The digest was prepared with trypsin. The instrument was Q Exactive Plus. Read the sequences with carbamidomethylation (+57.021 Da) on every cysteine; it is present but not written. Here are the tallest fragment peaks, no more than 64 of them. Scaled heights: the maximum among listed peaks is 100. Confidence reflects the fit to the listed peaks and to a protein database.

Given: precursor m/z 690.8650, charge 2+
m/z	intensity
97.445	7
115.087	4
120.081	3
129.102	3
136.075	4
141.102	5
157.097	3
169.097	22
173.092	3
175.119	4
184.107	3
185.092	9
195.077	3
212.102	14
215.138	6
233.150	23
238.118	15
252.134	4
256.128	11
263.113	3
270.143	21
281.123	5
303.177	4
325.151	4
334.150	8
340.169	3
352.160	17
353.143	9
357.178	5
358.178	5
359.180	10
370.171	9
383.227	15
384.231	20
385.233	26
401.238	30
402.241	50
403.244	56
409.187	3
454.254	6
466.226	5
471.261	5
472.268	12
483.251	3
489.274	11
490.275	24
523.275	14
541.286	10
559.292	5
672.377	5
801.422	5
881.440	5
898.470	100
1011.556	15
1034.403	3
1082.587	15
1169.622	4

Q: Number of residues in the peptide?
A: Residue count: 12.

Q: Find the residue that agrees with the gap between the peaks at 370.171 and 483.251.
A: It works out to 113.080, which fits leucine or isoleucine (L/I) (residue mass 113.084).

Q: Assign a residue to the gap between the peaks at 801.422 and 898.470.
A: A gap of 97.048 fits proline (P), residue mass 97.053.

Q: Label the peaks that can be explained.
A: 175.119 = y1; 184.107 = a2; 195.077 = b2-NH3; 212.102 = b2; 238.118 = internal-PSA-H2O; 256.128 = internal-PSA; 281.123 = b3-H2O; 303.177 = y2; 352.160 = b4-H2O; 353.143 = b4-NH3; 370.171 = b4; 466.226 = b5-NH3; 483.251 = b5; 801.422 = y6; 881.440 = y7-NH3; 898.470 = y7; 1011.556 = y8; 1082.587 = y9; 1169.622 = y10

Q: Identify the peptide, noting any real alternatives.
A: NPSALPQLQEQR
Confidence in the match: 99%

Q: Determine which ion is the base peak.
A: m/z 898.470 represents y7, namely the last 7 residues (PQLQEQR), charge 1+.